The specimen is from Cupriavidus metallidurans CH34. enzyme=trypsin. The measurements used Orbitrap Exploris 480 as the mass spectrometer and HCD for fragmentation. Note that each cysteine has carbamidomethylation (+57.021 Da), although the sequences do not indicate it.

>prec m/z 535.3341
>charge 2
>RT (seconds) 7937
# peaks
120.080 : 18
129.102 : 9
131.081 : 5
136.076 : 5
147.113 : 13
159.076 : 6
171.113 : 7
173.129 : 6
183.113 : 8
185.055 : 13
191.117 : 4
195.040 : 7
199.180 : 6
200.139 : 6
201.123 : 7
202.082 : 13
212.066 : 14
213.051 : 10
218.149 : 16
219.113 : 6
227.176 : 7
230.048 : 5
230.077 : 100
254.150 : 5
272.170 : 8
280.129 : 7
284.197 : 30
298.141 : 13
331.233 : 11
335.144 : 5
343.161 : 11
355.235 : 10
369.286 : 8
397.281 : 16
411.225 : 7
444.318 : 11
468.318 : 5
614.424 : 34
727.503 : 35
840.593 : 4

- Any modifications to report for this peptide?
  No, there is none to report.

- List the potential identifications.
  DNIIGILLAK (confidence 99%)

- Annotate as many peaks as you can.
  y(1)-18 (129.10); y(1) (147.11); internal IG (171.11); internal II-28 (199.18); y(2)-18 (200.14); y(2)-17 (201.12); a(2) (202.08); b(2)-18 (212.07); b(2)-17 (213.05); y(2) (218.15); internal II (227.18); b(2) (230.08); internal IIG (284.20); y(3) (331.23); b(3) (343.16); internal IIGI (397.28); y(4) (444.32); y(6) (614.42); y(7) (727.50); y(8) (840.59)

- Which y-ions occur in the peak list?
  y1, y2, y3, y4, y6, y7 and y8.

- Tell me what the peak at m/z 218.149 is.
  The peak at m/z 218.149 belongs to y(2), i.e. the last 2 residues (AK), charge 1+.

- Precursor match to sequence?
  Referenced to the computed m/z of 535.3344, the error is -0.6 ppm.

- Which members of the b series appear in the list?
  b2 and b3.